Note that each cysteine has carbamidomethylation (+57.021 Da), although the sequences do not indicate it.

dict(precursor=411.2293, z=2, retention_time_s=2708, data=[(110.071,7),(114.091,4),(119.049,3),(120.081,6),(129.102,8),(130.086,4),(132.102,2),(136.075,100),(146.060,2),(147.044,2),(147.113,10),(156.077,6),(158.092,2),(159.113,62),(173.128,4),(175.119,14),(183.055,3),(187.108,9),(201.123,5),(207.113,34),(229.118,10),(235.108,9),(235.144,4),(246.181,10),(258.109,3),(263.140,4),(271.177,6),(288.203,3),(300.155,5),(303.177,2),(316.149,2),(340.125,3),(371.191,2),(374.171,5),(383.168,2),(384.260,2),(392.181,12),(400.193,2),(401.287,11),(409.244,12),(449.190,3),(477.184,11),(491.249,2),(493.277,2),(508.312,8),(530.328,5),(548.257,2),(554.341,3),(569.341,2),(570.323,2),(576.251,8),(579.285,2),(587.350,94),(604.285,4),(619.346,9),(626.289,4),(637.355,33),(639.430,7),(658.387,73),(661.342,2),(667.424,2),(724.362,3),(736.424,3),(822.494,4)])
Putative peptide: YAGEIIR (secure, 99%)
Mods: none
Monoisotopic mass: 820.4443 Da
Error: -0.3 ppm
Intensity explained: 54%
Ions assigned:
136.075 imm. Y
158.092 y1-17
175.119 y1
207.113 a2
235.108 b2
258.109 int. AGE
271.177 y2-17
288.203 y2
300.155 int. GEI
371.191 int. AGEI
384.260 y3-17
401.287 y3
530.328 y4
569.341 y5-18
570.323 y5-17
587.350 y5
658.387 y6

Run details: The proteins underwent trypsin digestion. The peptides were measured on Orbitrap Exploris 480.